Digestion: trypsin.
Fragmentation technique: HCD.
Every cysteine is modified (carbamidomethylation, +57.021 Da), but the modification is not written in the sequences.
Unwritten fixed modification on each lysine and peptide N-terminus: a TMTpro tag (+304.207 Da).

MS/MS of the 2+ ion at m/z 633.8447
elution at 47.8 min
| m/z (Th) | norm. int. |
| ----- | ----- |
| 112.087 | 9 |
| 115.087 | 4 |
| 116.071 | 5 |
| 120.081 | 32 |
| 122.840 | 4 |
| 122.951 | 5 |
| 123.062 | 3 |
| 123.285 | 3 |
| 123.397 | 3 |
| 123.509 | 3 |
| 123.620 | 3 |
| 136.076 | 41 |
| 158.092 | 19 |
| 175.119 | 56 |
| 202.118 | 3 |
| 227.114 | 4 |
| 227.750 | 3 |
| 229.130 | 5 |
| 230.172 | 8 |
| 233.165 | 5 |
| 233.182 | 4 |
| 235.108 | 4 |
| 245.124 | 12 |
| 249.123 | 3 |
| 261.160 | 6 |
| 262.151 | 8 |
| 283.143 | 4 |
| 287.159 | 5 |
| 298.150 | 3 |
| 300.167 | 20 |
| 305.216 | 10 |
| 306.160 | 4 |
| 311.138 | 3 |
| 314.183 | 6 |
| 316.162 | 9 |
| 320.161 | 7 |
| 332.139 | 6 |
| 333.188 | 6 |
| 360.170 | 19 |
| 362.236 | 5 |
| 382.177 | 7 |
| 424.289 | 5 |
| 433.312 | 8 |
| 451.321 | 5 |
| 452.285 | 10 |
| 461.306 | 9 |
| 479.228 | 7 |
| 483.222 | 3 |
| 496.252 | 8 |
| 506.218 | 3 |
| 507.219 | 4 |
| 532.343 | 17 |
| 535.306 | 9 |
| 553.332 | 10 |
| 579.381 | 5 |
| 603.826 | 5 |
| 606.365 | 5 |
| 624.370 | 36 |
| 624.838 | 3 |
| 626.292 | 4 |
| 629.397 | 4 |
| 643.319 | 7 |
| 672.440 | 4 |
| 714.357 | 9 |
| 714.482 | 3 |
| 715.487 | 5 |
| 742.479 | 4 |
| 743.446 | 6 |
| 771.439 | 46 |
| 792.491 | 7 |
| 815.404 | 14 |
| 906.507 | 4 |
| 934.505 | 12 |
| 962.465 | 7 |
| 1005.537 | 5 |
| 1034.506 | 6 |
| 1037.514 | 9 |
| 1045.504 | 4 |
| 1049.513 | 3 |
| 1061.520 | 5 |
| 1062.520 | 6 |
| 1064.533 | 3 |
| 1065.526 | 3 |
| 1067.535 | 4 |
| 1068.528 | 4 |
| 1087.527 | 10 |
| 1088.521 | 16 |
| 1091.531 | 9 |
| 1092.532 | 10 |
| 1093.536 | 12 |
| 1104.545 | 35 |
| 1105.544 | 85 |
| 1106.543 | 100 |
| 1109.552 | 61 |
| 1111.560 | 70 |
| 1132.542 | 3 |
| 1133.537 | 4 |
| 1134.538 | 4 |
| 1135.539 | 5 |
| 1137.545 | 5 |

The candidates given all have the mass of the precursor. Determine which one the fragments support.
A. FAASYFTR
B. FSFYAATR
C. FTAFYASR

The answer is C, FTAFYASR. Matches (b and y ions) = 3 for A, 3 for B and 13 for C.

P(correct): 99%
Labelled peaks: [(112.09, "immonium R-NH3"), (120.08, "immonium F"), (136.08, "immonium Y"), (158.09, "y1-NH3"), (175.12, "y1"), (245.12, "y2-NH3"), (262.15, "y2"), (305.22, "cleaved tag"), (316.16, "y3-NH3"), (320.16, "internal TAF"), (333.19, "y3"), (382.18, "internal AFY"), (424.29, "a1"), (452.29, "b1"), (479.23, "y4-NH3"), (483.22, "internal TAFY"), (496.25, "y4"), (553.33, "b2"), (624.37, "b3"), (624.84, "precursor-H2O²⁺"), (626.29, "y5-NH3"), (643.32, "y5"), (714.36, "y6"), (743.45, "a4"), (771.44, "b4"), (815.40, "y7"), (906.51, "a5"), (934.51, "b5"), (1005.54, "b6")]